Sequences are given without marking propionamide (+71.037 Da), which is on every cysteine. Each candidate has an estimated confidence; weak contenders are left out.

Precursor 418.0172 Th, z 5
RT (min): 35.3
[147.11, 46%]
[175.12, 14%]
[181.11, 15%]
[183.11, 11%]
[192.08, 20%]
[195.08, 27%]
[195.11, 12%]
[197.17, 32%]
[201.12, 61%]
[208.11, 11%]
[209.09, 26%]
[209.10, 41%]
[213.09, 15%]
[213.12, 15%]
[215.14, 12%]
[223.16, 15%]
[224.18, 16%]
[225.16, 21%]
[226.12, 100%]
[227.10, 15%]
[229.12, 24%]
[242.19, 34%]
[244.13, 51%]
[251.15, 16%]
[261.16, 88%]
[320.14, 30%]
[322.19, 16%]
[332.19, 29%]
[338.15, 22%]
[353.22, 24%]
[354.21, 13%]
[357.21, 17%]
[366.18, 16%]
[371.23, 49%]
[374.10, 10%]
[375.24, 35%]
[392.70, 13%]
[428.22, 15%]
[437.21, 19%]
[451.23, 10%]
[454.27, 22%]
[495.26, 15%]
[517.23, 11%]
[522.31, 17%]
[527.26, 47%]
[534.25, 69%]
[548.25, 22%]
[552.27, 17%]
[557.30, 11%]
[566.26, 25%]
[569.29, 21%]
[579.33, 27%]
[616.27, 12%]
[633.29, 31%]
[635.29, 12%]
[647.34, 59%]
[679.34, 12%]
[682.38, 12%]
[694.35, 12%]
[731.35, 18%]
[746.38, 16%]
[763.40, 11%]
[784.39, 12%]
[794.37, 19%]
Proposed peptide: KLEM(+15.99)DLKDLEAHIDSANK
Confidence in the match: almost certain, 99%
Error: +4.0 ppm
Share of listed intensity explained: 49%
Cleavages seen: 12 of 17
From protein: Myosin-9 (MYH9, P35579)
Residues: 1614-1631
Species: Homo sapiens
Measured neutral mass: 2085.050 Da
Stretches of unproven order: K1-L2, M4-D5, K7-D8, L9-E10, D14-S15
Fragment annotation: 147.11 is y1 | 224.18 is b2-H2O | 225.16 is b2-NH3 | 242.19 is b2 | 244.13 is y2-NH3 | 261.16 is y2 | 320.14 is int EAH-H2O | 322.19 is int AHI | 332.19 is y3 | 338.15 is int EAH | 353.22 is b3-H2O | 354.21 is b3-NH3 | 357.21 is int DLK | 366.18 is int HID | 371.23 is b3 | 392.70 is y7 2+ | 428.22 is y8 2+ | 451.23 is int LEAH | 454.27 is b4-CH4SO | 495.26 is b8 2+ | 534.25 is y5 | 569.29 is b5-CH4SO | 616.27 is b5-NH3 | 633.29 is b5 | 647.34 is y6 | 682.38 is b6-CH4SO | 746.38 is b6 | 784.39 is y7

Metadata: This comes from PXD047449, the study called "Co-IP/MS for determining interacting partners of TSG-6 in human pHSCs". The sample was obtained from Homo sapiens. The protease used was trypsin. Recorded with HCD fragmentation (instrument: Orbitrap Fusion).